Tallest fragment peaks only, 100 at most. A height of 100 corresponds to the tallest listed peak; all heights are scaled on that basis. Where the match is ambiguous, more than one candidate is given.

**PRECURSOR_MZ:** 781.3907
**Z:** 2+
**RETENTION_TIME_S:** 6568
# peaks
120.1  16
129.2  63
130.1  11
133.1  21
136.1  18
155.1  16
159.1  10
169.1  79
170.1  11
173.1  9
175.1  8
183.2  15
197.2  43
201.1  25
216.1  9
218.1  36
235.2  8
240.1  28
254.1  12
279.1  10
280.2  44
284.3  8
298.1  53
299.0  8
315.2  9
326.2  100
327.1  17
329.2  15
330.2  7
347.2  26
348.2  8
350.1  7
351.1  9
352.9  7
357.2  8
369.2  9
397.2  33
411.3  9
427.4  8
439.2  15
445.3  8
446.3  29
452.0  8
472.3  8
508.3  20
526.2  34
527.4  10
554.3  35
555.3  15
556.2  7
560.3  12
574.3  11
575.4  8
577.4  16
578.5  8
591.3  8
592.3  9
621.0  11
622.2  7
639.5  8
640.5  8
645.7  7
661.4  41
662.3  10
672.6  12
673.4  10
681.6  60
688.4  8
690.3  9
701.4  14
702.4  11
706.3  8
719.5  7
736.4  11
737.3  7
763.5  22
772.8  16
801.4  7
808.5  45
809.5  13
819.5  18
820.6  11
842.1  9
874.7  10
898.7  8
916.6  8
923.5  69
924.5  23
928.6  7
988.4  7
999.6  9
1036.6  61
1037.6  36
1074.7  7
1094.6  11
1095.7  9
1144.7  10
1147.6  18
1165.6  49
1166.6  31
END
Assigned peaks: y2 +KA = 218.1, y3 +E = 347.2, y4 +V = 446.3, y5 +Q = 574.3, y6 +S = 661.4, y7 +F = 808.5, y8 +D = 923.5, y9 +L = 1036.6, y10 +E = 1165.6, y12(2+) +PV = 681.6, b2 +(+27.99)-AT = 201.1, b3 +P = 298.1, b4 +V = 397.2, b5 +E = 526.2, b6 +L = 639.5, b9 +DFS = 988.4, y3-H2O = 329.2, y10-H2O = 1147.6, b2-H2O = 183.2, b3-H2O = 280.2, b5-H2O = 508.3, b7-H2O = 736.4, a2 = 173.1, a4 = 369.2, imm(F) = 120.1, b5+i = 527.4, y6+i = 662.3, y7+i = 809.5, y8+i = 924.5, y9+i = 1037.6, y10+i = 1166.6
Best candidate: (+27.99)-ATPVELDFSQVEKA
Probability: 0.55
Next best: AT(+27.99)PVELDFSQVEKA [0.30]; none of these [0.15]
The site of the modification is ambiguous.
Neutral mass: 1560.767 Da

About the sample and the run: For digestion, trypsin was used. Instrument: Orbitrap Fusion (fragmentation by HCD). Fragments were measured at unit resolution, so match them within 0.5 m/z.